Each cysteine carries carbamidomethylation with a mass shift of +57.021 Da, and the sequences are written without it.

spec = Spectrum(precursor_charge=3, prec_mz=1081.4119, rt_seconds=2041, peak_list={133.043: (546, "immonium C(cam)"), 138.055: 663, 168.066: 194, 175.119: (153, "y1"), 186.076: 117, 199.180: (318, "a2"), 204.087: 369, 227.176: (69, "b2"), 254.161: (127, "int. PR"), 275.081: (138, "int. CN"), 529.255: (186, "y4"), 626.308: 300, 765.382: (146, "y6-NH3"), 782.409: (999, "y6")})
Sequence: LLCNGDNDCGDFSDEDDCENDPRPPCR (0.60); other (0.40)
Measured neutral mass: 3241.214 Da

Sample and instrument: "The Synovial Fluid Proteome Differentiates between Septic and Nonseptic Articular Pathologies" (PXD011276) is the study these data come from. The origin of the sample is Equus caballus. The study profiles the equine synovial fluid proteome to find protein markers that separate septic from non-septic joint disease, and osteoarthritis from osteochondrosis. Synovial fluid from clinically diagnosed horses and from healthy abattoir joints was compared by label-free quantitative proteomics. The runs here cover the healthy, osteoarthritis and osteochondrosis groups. Synovial fluid treated with hyaluronidase, low-abundance proteins enriched with ProteoMiner beads, on-bead trypsin digestion with RapiGest; nano-LC C18 2 h gradient, Q Exactive HF positive DDA top12 HCD; Progenesis QI label-free quantification. Experimental condition: material: synovial fluid; health: healthy; collection: post mortem, abattoir; extract: ProteoMiner low-abundance protein enrichment, on-bead tryptic digest. Digestion of the proteins employed trypsin.